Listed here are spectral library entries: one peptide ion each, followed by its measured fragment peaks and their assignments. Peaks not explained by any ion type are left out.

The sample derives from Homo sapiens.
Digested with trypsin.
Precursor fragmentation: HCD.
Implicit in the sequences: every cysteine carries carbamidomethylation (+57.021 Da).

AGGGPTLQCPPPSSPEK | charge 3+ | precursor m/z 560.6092
101.071 161 a2
102.055 98 immonium E
129.066 215 b2
129.102 459 y1-H2O
130.086 132 y1-NH3
133.043 387 immonium C(cam)
147.113 234 y1
187.144 110 int. TL-CO
195.113 82 int. PP
215.139 77 int. TL
242.150 117 int. LQ
362.183 99 y7-H2O++
371.193 356 y7++
373.209 156 y3
419.718 438 y8++
423.198 252 b6-H2O
441.211 118 b6
466.231 72 int. PPPSS
536.282 204 b7-H2O
554.298 119 b7
644.324 574 y6
664.345 133 b8-H2O
682.350 159 b8
741.377 803 y7
838.429 999 y8
842.388 179 b9
998.468 159 y9
Confidence: 99%